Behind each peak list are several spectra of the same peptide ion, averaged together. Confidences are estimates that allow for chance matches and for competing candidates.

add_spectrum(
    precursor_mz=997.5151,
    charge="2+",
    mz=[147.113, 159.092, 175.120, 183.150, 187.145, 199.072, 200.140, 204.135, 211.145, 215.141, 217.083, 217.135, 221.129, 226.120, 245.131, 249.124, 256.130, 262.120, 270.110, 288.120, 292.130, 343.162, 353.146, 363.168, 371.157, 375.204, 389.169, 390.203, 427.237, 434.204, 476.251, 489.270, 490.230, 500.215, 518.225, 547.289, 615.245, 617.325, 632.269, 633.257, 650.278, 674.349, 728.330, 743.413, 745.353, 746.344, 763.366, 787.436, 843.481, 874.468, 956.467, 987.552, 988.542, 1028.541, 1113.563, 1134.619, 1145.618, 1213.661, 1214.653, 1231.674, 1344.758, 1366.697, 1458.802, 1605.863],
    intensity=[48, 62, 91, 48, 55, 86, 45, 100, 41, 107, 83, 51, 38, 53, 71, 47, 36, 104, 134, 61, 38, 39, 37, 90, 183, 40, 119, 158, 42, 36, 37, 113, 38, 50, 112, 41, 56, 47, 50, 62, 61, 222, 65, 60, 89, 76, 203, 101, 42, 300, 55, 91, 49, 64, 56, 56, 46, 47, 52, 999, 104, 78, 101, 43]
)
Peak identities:
| m/z | ion |
|---|---|
| 147.113 | y1 |
| 183.150 | int. LP-CO |
| 199.072 | b2-H2O |
| 204.135 | y2 |
| 211.145 | int. LP |
| 217.083 | b2 |
| 217.135 | int. PF-CO |
| 221.129 | int. TF-CO |
| 245.131 | int. PF |
| 249.124 | int. TF |
| 262.120 | int. FN |
| 270.110 | b3-H2O |
| 288.120 | b3 |
| 343.162 | int. VGEG |
| 363.168 | int. TFN |
| 371.157 | b4-H2O |
| 375.204 | int. FNL |
| 389.169 | b4 |
| 390.203 | y4 |
| 434.204 | int. ATFN |
| 476.251 | int. TFNL |
| 489.270 | y5 |
| 518.225 | b5-H2O |
| 617.325 | y6 |
| 632.269 | b6-H2O |
| 633.257 | b6-NH3 |
| 650.278 | b6 |
| 674.349 | y7 |
| 745.353 | b7-H2O |
| 746.344 | b7-NH3 |
| 763.366 | b7 |
| 787.436 | y8 |
| 874.468 | y9 |
| 987.552 | y10 |
| 988.542 | y10 isotope |
| 1134.619 | y11 |
| 1213.661 | y12-H2O |
| 1214.653 | y12-NH3 |
| 1231.674 | y12 |
| 1344.758 | y13 |
| 1458.802 | y14 |
| 1605.863 | y15 |
Best match: DTATFNLPFISLGQVGEGK (prob. 99%)
Elemental formula: C90H140N22O29; Theoretical neutral mass: 1993.0157 Da; Backbone bonds with an ion: 16 of 18

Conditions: The analysed material came from Escherichia coli. Fragmentation used: HCD.